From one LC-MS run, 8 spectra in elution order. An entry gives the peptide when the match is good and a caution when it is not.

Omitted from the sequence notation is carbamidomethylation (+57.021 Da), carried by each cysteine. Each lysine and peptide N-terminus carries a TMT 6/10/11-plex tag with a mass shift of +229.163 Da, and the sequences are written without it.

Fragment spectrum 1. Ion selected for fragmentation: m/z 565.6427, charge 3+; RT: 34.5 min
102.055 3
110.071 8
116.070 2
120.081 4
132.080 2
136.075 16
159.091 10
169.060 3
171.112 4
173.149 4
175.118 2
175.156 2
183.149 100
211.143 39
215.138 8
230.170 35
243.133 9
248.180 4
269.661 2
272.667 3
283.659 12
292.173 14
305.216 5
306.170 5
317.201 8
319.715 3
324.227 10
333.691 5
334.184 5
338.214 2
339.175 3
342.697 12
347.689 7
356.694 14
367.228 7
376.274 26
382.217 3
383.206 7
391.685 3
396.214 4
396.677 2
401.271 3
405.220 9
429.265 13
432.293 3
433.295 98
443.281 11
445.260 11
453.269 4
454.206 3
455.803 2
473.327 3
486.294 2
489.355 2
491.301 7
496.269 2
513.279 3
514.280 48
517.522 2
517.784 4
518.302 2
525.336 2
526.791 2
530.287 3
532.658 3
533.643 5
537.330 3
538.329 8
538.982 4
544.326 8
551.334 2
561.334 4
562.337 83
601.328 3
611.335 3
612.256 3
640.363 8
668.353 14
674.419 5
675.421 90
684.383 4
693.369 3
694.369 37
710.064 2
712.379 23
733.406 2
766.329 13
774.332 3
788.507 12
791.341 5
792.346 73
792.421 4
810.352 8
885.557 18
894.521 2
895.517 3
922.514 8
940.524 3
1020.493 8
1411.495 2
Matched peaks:
| m/z | ion |
|---|---|
| 102.055 | immonium E |
| 183.149 | int(PI-CO) |
| 211.143 | int(PI) |
| 215.138 | int(LE-CO) |
| 230.170 | tag ion |
| 243.133 | int(LE) |
| 272.667 | y_3-H2O++ |
| 317.201 | b_1 |
| 324.227 | int(PIL) |
| 338.214 | y_4++ |
| 376.274 | y_1 |
| 433.295 | y_2 |
| 443.281 | y_6++ |
| 445.260 | b_2 |
| 453.269 | int(PILE) |
| 514.280 | b_3-H3PO4 |
| 544.326 | y_3-H2O |
| 562.337 | y_3 |
| 611.335 | b_4-H3PO4 |
| 612.256 | b_3 |
| 675.421 | y_4 |
| 712.379 | b_5-H3PO4 |
| 788.507 | y_5 |
| 792.346 | b_5-H2O |
| 810.352 | b_5 |
| 885.557 | y_6 |
| 922.514 | b_7-H3PO4 |
| 1020.493 | b_7 |
Top candidate: SQS[Phospho]PTPILEGK 0.99
Chemical formula: C66[13C]8H126N15[15N]2O25P
Theoretical neutral mass: 1693.9057 Da
Precursor neutral mass: 1693.906 Da

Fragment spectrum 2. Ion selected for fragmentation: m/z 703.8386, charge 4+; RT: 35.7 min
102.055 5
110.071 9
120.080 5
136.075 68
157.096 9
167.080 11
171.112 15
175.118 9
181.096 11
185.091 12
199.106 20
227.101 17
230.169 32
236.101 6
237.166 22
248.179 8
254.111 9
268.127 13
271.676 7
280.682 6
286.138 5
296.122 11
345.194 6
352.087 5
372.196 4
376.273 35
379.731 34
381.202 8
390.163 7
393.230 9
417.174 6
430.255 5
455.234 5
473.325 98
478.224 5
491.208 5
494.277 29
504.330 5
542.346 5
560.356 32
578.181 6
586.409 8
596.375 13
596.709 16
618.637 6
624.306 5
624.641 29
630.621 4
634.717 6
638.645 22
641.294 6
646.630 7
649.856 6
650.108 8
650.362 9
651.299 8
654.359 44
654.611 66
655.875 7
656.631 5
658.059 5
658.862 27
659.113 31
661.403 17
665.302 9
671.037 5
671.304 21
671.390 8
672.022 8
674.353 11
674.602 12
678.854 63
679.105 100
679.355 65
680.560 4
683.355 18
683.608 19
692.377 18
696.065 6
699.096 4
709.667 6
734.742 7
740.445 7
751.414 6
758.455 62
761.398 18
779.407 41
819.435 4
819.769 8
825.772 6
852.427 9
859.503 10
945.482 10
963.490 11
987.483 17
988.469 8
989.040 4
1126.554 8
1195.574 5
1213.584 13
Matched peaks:
| m/z | ion |
|---|---|
| 102.055 | immonium E |
| 136.075 | immonium Y |
| 230.169 | tag ion |
| 237.166 | y_2++ |
| 268.127 | int(PTS-H2O) |
| 271.676 | y_3-H2O++ |
| 280.682 | y_3++ |
| 286.138 | int(PTS) |
| 352.087 | int(PSS[Phospho]) |
| 376.273 | y_1 |
| 379.731 | y_5++ |
| 390.163 | int(PEY) |
| 393.230 | b_1 |
| 430.255 | y_6++ |
| 473.325 | y_2 |
| 491.208 | int(PEYT) |
| 494.277 | b_2 |
| 542.346 | y_3-H2O |
| 560.356 | y_3 |
| 578.181 | int(PSS[Phospho]PE) |
| 661.403 | y_4 |
| 692.377 | b_4 |
| 740.445 | y_5-H2O |
| 751.414 | a_5 |
| 758.455 | y_5 |
| 761.398 | b_5-H2O |
| 779.407 | b_5 |
| 859.503 | y_6 |
| 945.482 | b_7-H2O |
| 963.490 | b_7 |
| 1126.554 | b_8 |
| 1195.574 | b_9-H2O |
| 1213.584 | b_9 |
Top candidate: YTPTSPSYSPSS[Phospho]PEYTPTSPK 0.70; or YTPTSPSYSPS[Phospho]SPEYTPTSPK 0.15; or YTPTSPSYS[Phospho]PSSPEYTPTSPK 0.10
These differ only in where the modification sits.
Precursor neutral mass: 2811.325 Da

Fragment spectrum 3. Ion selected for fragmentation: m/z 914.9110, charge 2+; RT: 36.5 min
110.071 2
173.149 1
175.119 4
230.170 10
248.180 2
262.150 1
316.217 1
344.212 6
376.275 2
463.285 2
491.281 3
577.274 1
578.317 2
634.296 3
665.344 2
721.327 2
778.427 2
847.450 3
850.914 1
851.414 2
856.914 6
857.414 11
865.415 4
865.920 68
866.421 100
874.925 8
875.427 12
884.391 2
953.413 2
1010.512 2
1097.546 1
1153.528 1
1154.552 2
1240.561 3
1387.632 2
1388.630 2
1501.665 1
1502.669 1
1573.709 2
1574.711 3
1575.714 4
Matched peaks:
| m/z | ion |
|---|---|
| 175.119 | y_1 |
| 230.170 | tag ion |
| 262.150 | y_2 |
| 316.217 | a_1 |
| 344.212 | b_1 |
| 463.285 | a_2 |
| 491.281 | b_2 |
| 577.274 | y_5 |
| 578.317 | b_3 |
| 634.296 | y_6 |
| 665.344 | b_4 |
| 721.327 | y_7 |
| 778.427 | b_5 |
| 847.450 | b_6-H3PO4 |
| 865.920 | prec-H3PO4++ |
| 866.421 | prec-H3PO4++ isotope |
| 884.391 | y_8 |
| 953.413 | y_9-H3PO4 |
| 1010.512 | b_7-H3PO4 |
| 1097.546 | b_8-H3PO4 |
| 1153.528 | y_11-H3PO4 |
| 1240.561 | y_12-H3PO4 |
| 1387.632 | y_13-H3PO4 |
| 1388.630 | y_13-H3PO4 isotope |
Top candidate: NFSSLS[Phospho]YSGPSMSR 0.99
Chemical formula: C72[13C]4H119N19[15N]O28PS
Theoretical neutral mass: 1827.8066 Da
Precursor neutral mass: 1827.807 Da

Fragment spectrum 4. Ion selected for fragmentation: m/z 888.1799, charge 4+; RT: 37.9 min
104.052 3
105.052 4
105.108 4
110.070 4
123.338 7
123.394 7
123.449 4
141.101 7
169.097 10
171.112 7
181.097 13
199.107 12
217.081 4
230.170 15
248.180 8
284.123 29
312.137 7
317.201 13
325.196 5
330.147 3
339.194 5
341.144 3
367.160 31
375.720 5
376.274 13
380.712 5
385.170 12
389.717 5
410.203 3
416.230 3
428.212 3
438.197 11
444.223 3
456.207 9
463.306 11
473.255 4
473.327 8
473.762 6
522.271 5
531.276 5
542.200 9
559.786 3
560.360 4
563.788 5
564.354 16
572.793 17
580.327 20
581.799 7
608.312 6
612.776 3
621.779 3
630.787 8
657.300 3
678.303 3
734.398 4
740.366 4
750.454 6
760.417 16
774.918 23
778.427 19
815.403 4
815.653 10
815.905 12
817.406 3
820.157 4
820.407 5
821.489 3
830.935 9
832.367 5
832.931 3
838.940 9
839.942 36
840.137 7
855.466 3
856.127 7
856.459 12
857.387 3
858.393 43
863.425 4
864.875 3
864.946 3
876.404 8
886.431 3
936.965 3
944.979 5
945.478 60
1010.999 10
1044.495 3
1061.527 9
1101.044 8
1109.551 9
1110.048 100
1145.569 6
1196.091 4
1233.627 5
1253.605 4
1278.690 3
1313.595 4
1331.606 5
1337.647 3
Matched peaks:
| m/z | ion |
|---|---|
| 104.052 | immonium M |
| 141.101 | int(PA-CO) |
| 169.097 | int(PA) |
| 171.112 | int(PT-CO) |
| 181.097 | int(PT-H2O) |
| 199.107 | int(PT) |
| 217.081 | int(DT) |
| 230.170 | tag ion |
| 284.123 | int(PAD) |
| 312.137 | int(PTM-H2O) |
| 317.201 | b_1 |
| 330.147 | int(PTM) |
| 376.274 | y_1 |
| 385.170 | int(TPAD) |
| 444.223 | int(WASV) |
| 456.207 | int(PADTA) |
| 463.306 | y_2 |
| 564.354 | y_3 |
| 580.327 | b_4-H3PO4 |
| 678.303 | b_4 |
| 740.366 | y_18+++ |
| 750.454 | y_5 |
| 774.918 | y_12++ |
| 778.427 | b_6-H3PO4 |
| 821.489 | y_6 |
| 858.393 | b_6-H2O |
| 876.404 | b_6 |
| 936.965 | y_15-NH3++ |
| 945.478 | y_15++ |
| 1010.999 | y_16++ |
| 1044.495 | b_8 |
| 1061.527 | y_17++ |
| 1101.044 | y_18-H2O++ |
| 1110.048 | y_18++ |
| 1145.569 | y_19++ |
| 1196.091 | y_20++ |
| 1233.627 | b_11-H3PO4 |
| 1253.605 | y_21++ |
| 1278.690 | y_10 |
| 1313.595 | b_11-H2O |
| 1331.606 | b_11 |
| 1337.647 | y_23++ |
Top candidate: SPPS[Phospho]PTPADTAPTMPEDNRPSSWASVTSK 0.98
Chemical formula: C144[13C]8H240N37[15N]2O54PS
Theoretical neutral mass: 3548.6900 Da
Precursor neutral mass: 3548.690 Da

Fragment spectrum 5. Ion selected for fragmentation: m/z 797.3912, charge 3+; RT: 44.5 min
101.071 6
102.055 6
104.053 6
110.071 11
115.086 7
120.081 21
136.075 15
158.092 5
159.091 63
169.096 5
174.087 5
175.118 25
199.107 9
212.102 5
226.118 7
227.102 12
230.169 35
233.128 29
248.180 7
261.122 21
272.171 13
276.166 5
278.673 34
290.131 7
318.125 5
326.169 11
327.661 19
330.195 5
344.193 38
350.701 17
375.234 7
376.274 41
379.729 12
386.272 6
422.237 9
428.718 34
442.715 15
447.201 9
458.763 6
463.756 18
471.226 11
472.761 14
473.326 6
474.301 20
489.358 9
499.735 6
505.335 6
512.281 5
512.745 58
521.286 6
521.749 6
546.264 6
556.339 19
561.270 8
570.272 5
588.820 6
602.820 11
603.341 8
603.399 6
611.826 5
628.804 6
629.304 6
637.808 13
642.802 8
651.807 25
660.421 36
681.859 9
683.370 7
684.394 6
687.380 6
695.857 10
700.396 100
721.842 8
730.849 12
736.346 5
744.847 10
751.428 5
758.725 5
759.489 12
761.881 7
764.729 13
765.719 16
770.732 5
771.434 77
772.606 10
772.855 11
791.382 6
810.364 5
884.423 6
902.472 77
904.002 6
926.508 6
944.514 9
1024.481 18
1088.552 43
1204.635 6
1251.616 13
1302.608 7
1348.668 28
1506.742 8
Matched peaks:
| m/z | ion |
|---|---|
| 102.055 | immonium E |
| 104.053 | immonium M |
| 136.075 | immonium Y |
| 158.092 | y_1-NH3 |
| 159.091 | immonium W |
| 169.096 | int(AP) |
| 175.118 | y_1 |
| 199.107 | int(TP) |
| 227.102 | int(PE) |
| 230.169 | tag ion |
| 233.128 | int(PY-CO) |
| 261.122 | int(PY) |
| 276.166 | y_2 |
| 278.673 | b_3-H3PO4++ |
| 290.131 | int(WM-CO) |
| 318.125 | int(WM) |
| 326.169 | int(PEV) |
| 327.661 | b_3++ |
| 344.193 | b_4-H3PO4++ |
| 350.701 | y_6++ |
| 375.234 | y_3 |
| 386.272 | b_1 |
| 422.237 | b_6-H3PO4++ |
| 442.715 | b_5++ |
| 447.201 | int(PYW) |
| 471.226 | b_6++ |
| 472.761 | b_7-H3PO4++ |
| 474.301 | y_4 |
| 512.745 | b_7-H2O++ |
| 521.286 | b_8-H3PO4++ |
| 521.749 | b_7++ |
| 556.339 | b_3-H3PO4 |
| 561.270 | b_8-H2O++ |
| 570.272 | b_8++ |
| 602.820 | b_9-H3PO4++ |
| 603.341 | y_5 |
| 642.802 | b_9-H2O++ |
| 651.807 | b_9++ |
| 683.370 | y_6-NH3 |
| 687.380 | b_4-H3PO4 |
| 695.857 | b_10-H3PO4++ |
| 700.396 | y_6 |
| 744.847 | b_10++ |
| 764.729 | prec-H3PO4+++ |
| 771.434 | y_7 |
| 791.382 | prec-H2O+++ |
| 810.364 | b_11++ |
| 884.423 | b_5 |
| 902.472 | y_8 |
| 944.514 | b_7-H3PO4 |
| 1024.481 | b_7-H2O |
| 1088.552 | y_9 |
| 1204.635 | b_9-H3PO4 |
| 1251.616 | y_10 |
| 1302.608 | b_9 |
| 1348.668 | y_11 |
| 1506.742 | y_13 |
Top candidate: RST[Phospho]MVGTPYWMAPEVVTR 0.60; or RS[Phospho]TMVGTPYWMAPEVVTR 0.35
These differ only in where the modification sits.
Precursor neutral mass: 2389.152 Da

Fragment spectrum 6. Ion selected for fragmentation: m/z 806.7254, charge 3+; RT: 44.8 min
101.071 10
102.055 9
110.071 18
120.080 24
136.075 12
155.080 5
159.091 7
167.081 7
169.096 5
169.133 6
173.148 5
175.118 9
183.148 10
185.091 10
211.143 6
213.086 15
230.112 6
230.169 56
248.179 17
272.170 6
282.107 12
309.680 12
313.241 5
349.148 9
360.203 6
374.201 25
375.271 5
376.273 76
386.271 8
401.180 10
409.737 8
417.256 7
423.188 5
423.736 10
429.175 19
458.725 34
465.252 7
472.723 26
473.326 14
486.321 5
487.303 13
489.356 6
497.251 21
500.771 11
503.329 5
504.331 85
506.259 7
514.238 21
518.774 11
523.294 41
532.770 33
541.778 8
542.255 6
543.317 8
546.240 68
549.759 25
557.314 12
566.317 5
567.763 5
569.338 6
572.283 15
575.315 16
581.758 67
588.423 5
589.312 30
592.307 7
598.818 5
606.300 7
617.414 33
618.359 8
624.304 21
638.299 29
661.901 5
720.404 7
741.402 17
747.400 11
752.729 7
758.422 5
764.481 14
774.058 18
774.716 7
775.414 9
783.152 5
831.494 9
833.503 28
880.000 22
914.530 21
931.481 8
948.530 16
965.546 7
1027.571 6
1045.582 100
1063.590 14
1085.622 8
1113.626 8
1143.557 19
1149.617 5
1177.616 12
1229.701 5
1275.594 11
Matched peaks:
| m/z | ion |
|---|---|
| 101.071 | immonium Q |
| 102.055 | immonium E |
| 120.080 | immonium F |
| 136.075 | immonium Y |
| 183.148 | int(LP-CO) |
| 185.091 | int(PD-CO) |
| 211.143 | int(LP) |
| 213.086 | int(PD) |
| 230.169 | tag ion |
| 309.680 | b_3-H3PO4++ |
| 374.201 | b_4-H3PO4++ |
| 376.273 | y_1 |
| 386.271 | b_1 |
| 417.256 | y_5-H3PO4++ |
| 423.188 | b_4++ |
| 423.736 | b_5-H3PO4++ |
| 472.723 | b_5++ |
| 486.321 | y_2-H2O |
| 487.303 | y_2-NH3 |
| 497.251 | b_6-H3PO4++ |
| 504.331 | y_2 |
| 523.294 | y_7-H3PO4++ |
| 532.770 | b_7-H3PO4++ |
| 546.240 | b_6++ |
| 572.283 | y_7++ |
| 581.758 | b_7++ |
| 589.312 | b_8-H3PO4++ |
| 617.414 | y_3 |
| 638.299 | b_8++ |
| 747.400 | b_4-H3PO4 |
| 764.481 | y_4 |
| 774.058 | prec-H3PO4+++ |
| 833.503 | y_5-H3PO4 |
| 931.481 | y_5 |
| 948.530 | y_6-H3PO4 |
| 1045.582 | y_7-H3PO4 |
| 1143.557 | y_7 |
| 1177.616 | b_8-H3PO4 |
| 1229.701 | y_9-H3PO4 |
| 1275.594 | b_8 |
Top candidate: RYS[Phospho]EVM[Oxidation]ALPDS[Phospho]FIQK 0.99
Chemical formula: C96[13C]8H168N22[15N]2O35P2S
Theoretical neutral mass: 2417.1509 Da
Precursor neutral mass: 2417.154 Da

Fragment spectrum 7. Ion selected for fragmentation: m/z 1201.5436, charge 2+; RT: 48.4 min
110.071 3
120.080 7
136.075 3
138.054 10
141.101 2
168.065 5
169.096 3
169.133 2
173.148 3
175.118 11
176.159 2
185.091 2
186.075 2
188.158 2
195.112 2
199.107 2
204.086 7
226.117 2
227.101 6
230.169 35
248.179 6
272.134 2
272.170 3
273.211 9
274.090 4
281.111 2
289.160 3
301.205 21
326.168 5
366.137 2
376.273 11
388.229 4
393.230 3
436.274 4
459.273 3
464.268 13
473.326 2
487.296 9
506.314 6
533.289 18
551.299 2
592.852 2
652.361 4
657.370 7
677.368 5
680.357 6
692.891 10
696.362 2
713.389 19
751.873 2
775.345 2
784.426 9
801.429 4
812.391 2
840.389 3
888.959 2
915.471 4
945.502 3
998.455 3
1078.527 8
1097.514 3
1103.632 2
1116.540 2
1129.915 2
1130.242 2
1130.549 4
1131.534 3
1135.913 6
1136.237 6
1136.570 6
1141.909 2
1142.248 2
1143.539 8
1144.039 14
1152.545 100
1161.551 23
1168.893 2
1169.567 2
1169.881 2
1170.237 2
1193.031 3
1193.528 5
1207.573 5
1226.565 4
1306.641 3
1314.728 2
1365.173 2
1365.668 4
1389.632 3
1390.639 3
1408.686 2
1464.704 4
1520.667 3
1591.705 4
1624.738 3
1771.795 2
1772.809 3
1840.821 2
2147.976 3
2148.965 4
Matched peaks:
| m/z | ion |
|---|---|
| 120.080 | immonium F |
| 136.075 | immonium Y |
| 141.101 | int(AP-CO) |
| 169.096 | int(AP) |
| 175.118 | y_1 |
| 199.107 | int(PE-CO) |
| 227.101 | int(PE) |
| 230.169 | tag ion |
| 272.134 | y_2-NH3 |
| 273.211 | a_1 |
| 289.160 | y_2 |
| 301.205 | b_1 |
| 326.168 | int(PEV) |
| 388.229 | y_3 |
| 436.274 | a_2 |
| 464.268 | b_2 |
| 487.296 | y_4 |
| 533.289 | b_3-H3PO4 |
| 680.357 | b_4-H3PO4 |
| 696.362 | y_6-NH3 |
| 713.389 | y_6 |
| 784.426 | y_7 |
| 840.389 | b_5-H3PO4 |
| 915.471 | y_8 |
| 998.455 | b_7-H3PO4 |
| 1078.527 | y_9 |
| 1097.514 | b_8-H3PO4 |
| 1152.545 | prec-H3PO4++ |
| 1193.031 | prec-NH3++ |
| 1193.528 | prec-NH3++ isotope |
| 1207.573 | y_10 |
| 1226.565 | b_9-H3PO4 |
| 1306.641 | y_11 |
| 1389.632 | b_10-H3PO4 |
| 1390.639 | b_10-H3PO4 isotope |
| 1464.704 | y_13 |
| 1520.667 | b_11-H3PO4 |
| 1591.705 | b_12-H3PO4 |
| 1624.738 | y_14 |
| 1771.795 | y_15 |
| 1772.809 | y_15 isotope |
| 1840.821 | y_16-H3PO4 |
Top candidate: AYS[Phospho]FCGTVEYMAPEVVNR 0.99
Chemical formula: C100[13C]4H158N24[15N]O34PS2
Theoretical neutral mass: 2401.0687 Da
Precursor neutral mass: 2401.073 Da

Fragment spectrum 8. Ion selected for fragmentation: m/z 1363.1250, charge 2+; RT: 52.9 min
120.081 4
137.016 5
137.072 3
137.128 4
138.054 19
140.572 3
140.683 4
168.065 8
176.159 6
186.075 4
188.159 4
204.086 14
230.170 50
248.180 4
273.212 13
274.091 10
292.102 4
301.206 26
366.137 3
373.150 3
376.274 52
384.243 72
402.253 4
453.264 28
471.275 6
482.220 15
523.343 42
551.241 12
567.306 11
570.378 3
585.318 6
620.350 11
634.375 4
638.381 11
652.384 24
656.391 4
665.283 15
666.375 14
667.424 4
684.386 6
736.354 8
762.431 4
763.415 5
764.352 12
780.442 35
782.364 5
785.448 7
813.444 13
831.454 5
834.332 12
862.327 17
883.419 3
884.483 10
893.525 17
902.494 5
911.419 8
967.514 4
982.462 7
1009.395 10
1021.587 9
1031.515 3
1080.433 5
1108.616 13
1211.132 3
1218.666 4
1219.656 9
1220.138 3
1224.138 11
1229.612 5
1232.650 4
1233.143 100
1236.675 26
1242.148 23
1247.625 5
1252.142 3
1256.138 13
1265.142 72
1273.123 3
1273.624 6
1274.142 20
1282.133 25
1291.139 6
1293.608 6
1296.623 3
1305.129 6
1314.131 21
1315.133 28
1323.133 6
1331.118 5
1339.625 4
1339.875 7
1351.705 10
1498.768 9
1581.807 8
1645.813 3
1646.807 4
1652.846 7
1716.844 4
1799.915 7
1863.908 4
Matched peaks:
| m/z | ion |
|---|---|
| 120.081 | immonium F |
| 230.170 | tag ion |
| 273.212 | a_1 |
| 301.206 | b_1 |
| 376.274 | y_1 |
| 384.243 | b_2-H3PO4 |
| 482.220 | b_2 |
| 523.343 | y_2 |
| 551.241 | b_3-H3PO4 |
| 634.375 | y_3-H2O |
| 652.384 | y_3 |
| 665.283 | b_4-H3PO4 |
| 762.431 | y_4-H2O |
| 763.415 | y_4-NH3 |
| 764.352 | b_5-H3PO4 |
| 780.442 | y_4 |
| 834.332 | a_5 |
| 862.327 | b_5 |
| 893.525 | y_5 |
| 911.419 | b_6-H3PO4 |
| 982.462 | b_7-H3PO4 |
| 1009.395 | b_6 |
| 1021.587 | y_6 |
| 1080.433 | b_7 |
| 1108.616 | y_7 |
| 1218.666 | y_8-H2O |
| 1219.656 | y_8-NH3 |
| 1236.675 | y_8 |
| 1314.131 | prec-H3PO4++ |
| 1331.118 | prec-CH4SO++ |
| 1351.705 | y_9 |
| 1498.768 | y_10 |
| 1581.807 | y_11-CH4SO |
| 1645.813 | y_11 |
| 1646.807 | y_11 isotope |
| 1652.846 | y_12-CH4SO |
| 1716.844 | y_12 |
| 1799.915 | y_13-CH4SO |
| 1863.908 | y_13 |
Top candidate: AT[Phospho]S[Phospho]NVFAM[Oxidation]FDQSQIQEFK 0.99
Chemical formula: C109[13C]8H181N25[15N]2O41P2S
Theoretical neutral mass: 2724.2313 Da
Precursor neutral mass: 2724.235 Da

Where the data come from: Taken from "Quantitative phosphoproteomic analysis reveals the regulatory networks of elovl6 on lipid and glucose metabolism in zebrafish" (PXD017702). The sample was obtained from Danio rerio. Conditions of this sample: material: liver; extract: IMAC phosphopeptide enrichment; tmt mix: wild type and elovl6 knockout livers. enzyme=trypsin. Instrument used: Q Exactive Plus. Fragmentation used: HCD.